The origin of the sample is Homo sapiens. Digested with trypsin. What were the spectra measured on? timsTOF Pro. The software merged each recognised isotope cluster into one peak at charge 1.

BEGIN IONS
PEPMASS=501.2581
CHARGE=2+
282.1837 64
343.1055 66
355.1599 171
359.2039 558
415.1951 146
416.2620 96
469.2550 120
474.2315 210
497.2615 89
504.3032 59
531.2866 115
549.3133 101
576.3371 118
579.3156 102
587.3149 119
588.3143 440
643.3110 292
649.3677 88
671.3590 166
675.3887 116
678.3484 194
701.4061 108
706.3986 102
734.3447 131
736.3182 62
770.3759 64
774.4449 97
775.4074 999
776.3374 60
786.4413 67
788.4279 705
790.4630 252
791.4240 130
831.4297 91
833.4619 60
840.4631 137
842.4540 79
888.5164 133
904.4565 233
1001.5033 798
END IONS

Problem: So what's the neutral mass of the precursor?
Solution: Applying (m/z − 1.00728) × 2 yields 1000.502 Da.

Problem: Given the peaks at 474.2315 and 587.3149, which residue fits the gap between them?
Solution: The separation is 113.0834, consistent with leucine or isoleucine (L/I) at residue mass 113.0841.

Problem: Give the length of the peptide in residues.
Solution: Peptide length = 9 residues.

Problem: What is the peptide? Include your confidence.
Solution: PGLM[+15.9949]LDPSR [98%]

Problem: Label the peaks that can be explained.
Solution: 1001.5033 (precursor), 359.2039 (y3), 643.3110 (b6), 904.4565 (y8), 474.2315 (y4), 840.4631 (y8-64), 734.3447 (y6), 469.2550 (precursor-64^2+), 587.3149 (y5), 579.3156 (b6-64)